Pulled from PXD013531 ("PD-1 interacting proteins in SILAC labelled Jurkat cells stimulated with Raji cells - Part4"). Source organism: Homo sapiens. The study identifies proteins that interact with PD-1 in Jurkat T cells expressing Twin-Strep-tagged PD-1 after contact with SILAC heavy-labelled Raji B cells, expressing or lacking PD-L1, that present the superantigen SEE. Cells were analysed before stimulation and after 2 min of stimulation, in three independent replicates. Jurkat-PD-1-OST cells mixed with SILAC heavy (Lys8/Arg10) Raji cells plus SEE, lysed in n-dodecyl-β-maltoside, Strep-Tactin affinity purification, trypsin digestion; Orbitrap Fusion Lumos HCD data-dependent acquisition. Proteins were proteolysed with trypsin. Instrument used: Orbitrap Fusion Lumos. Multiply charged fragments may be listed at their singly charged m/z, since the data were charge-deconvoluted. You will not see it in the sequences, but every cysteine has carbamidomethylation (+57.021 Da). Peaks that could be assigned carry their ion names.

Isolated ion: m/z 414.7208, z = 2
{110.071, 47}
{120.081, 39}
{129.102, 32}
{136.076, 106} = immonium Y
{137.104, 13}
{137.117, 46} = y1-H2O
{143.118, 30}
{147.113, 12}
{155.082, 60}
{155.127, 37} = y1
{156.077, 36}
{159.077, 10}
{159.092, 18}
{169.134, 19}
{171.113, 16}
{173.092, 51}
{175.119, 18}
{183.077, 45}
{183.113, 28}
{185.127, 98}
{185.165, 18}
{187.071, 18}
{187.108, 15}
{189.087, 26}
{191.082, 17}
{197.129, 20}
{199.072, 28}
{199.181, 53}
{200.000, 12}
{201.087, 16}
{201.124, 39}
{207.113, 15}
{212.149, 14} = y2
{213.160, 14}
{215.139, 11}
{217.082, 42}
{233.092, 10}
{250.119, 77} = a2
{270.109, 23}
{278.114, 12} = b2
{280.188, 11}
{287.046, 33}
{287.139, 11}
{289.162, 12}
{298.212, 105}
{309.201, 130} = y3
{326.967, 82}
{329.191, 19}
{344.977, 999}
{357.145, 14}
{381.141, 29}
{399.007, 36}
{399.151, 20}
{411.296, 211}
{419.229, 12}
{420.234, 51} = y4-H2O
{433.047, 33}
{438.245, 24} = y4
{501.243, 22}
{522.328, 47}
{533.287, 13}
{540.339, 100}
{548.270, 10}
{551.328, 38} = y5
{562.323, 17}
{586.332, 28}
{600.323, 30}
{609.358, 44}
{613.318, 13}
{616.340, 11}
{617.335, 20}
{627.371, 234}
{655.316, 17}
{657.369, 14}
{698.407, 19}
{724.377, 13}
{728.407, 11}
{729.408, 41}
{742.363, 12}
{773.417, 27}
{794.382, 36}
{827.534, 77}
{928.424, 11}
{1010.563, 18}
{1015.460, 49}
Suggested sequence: NYLEPGK(+8.01) [likely, 80%] or another sequence or form [unlikely, 20%]
Neutral mass: 827.427 Da